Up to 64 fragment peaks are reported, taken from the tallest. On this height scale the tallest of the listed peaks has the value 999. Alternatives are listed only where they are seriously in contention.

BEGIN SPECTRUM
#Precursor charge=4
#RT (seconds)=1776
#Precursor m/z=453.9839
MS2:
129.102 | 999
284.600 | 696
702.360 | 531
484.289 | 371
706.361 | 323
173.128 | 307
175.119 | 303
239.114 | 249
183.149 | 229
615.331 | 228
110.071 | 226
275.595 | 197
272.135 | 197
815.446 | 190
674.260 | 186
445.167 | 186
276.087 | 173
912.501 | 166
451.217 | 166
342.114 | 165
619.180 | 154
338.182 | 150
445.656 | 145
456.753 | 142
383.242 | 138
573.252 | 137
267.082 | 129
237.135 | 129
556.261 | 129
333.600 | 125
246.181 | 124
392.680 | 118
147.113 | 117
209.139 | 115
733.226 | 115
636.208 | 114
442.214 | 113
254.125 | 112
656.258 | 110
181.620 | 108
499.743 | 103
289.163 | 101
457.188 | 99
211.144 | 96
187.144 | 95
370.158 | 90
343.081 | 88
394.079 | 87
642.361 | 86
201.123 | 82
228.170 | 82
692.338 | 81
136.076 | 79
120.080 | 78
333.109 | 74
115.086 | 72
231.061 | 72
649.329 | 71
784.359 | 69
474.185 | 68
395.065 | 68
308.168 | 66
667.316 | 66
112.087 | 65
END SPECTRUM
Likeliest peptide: VKDDDEKAPLSMTHVK 0.99
PTMs: none
Formula: C77H129N21O27S
Precursor mass error: -1.2 ppm
Matched intensity: 41%
Stretches of unproven order: V1-K2, E6-A8
Assignments: 110.071 immonium H, 129.102 y1-H2O, 147.113 y1, 211.144 b2-NH3, 228.170 b2, 246.181 y2, 308.168 y5^2+, 338.182 int(THV), 383.242 y3, 442.214 b8-H2O^2+, 451.217 b8^2+, 456.753 y8^2+, 457.188 int(SMTH), 474.185 int(KDDD), 484.289 y4, 499.743 b9^2+, 573.252 b5, 615.331 y5, 702.360 y6, 815.446 y7, 912.501 y8

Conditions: The biological material was derived from Arabidopsis thaliana. The digesting enzyme was trypsin. Instrument: Orbitrap Fusion, HCD.